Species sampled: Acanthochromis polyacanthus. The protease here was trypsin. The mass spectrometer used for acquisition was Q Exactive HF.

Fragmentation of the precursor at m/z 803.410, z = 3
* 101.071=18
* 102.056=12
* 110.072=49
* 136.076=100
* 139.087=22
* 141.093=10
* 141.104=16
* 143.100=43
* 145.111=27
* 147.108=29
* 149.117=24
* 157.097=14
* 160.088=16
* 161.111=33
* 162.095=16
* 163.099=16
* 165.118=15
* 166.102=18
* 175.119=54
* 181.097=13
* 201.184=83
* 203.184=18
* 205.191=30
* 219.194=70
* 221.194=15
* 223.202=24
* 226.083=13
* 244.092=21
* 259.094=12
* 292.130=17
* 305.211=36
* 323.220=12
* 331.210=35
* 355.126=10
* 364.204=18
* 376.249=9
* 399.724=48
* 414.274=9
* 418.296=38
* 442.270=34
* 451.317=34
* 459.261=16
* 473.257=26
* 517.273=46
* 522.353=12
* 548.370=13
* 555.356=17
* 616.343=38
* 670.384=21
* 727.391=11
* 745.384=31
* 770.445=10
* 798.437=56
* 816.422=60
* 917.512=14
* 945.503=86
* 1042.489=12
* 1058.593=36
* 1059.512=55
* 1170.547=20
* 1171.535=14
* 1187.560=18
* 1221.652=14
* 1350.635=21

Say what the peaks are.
{"175.119": "y1 +R", "331.210": "y3 +GV", "517.273": "y5 +GE", "616.343": "y6 +V", "745.384": "y7 +E", "816.422": "y8 +A", "1059.512": "y10 +NE", "1187.560": "y11 +Q", "1350.635": "y12 +Y", "442.270": "b1 +[iTRAQ8plex]-H", "555.356": "b2 +I", "670.384": "b3 +D", "364.204": "b4++ +G", "798.437": "b5 +A", "399.724": "b5++", "945.503": "b6 +F", "473.257": "b6++", "1058.593": "b7 +I", "1221.652": "b8 +Y", "1042.489": "y10-NH3", "1170.547": "y11-NH3", "414.274": "a1", "770.445": "a5", "917.512": "a6", "157.097": "int(VG)", "226.083": "int(NE-H2O)", "244.092": "int(NE)", "292.130": "int(YQ)", "101.071": "imm. Q", "102.056": "imm. E", "110.072": "imm. H", "136.076": "imm. Y", "305.211": "whole tag"}

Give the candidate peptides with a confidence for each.
[iTRAQ8plex]-HIDGAFIYQNEAEVGEGVR, confident, 99%

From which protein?
aldose reductase (A0A3Q1F0S3), residues 42 to 60; it is shared, with other genes numbering 1.